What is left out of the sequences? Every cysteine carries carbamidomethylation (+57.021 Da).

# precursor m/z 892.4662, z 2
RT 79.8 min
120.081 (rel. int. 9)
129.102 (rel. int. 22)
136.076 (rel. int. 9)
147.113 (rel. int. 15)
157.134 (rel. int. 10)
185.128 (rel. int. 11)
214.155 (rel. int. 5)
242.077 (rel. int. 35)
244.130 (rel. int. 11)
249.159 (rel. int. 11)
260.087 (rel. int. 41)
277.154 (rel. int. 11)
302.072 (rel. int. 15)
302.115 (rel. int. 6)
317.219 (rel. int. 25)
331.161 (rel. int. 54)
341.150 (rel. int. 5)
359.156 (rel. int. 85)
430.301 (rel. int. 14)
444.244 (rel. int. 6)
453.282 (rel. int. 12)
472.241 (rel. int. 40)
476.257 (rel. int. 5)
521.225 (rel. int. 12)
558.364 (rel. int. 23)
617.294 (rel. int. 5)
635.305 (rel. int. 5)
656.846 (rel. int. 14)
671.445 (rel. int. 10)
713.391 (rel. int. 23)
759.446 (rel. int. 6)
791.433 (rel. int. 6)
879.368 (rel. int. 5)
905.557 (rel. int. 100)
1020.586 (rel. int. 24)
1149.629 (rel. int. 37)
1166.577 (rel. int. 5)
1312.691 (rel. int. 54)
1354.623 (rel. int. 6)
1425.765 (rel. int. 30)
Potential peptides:
* DSGVLYEDPHIQIGIK [99%]
Formula: C80H126N20O26
Calculated monoisotopic mass: 1782.9152 Da
Cleavages seen: 12 of 15
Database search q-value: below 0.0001
Neutral mass: 1782.918 Da
Order not fixed by the main ion series: D1-S2, P9-H10, G14-I15
Ion assignments: 129.102 y1-H2O, 136.076 imm. Y, 147.113 y1, 242.077 b3-H2O, 244.130 internal SGV, 249.159 internal LY-CO, 260.087 b3, 277.154 internal LY, 317.219 y3, 331.161 a4, 341.150 b4-H2O, 359.156 b4, 430.301 y4, 444.244 a5, 453.282 y8^2+, 472.241 b5, 521.225 internal LYED, 558.364 y5, 617.294 b6-H2O, 635.305 b6, 656.846 y11^2+, 671.445 y6, 713.391 y12^2+, 791.433 y14^2+, 879.368 b8, 905.557 y8, 1020.586 y9, 1149.629 y10, 1312.691 y11, 1354.623 b12, 1425.765 y12

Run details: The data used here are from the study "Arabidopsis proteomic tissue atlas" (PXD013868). The analysed material came from Arabidopsis thaliana. Atlas of the proteome and phosphoproteome of 30 tissues of Arabidopsis thaliana Col-0, with protein complex profiling by size-exclusion chromatography in leaf, flower and root, and a seed protein chase experiment with cycloheximide or MG132 over 8 to 24 h. Each sample was deeply fractionated offline, so runs are fractions of samples. The sample: strain: Columbia-0; genotype: wild type. Cleaved with trypsin. The spectra come from Q Exactive HF, and fragmentation was by HCD.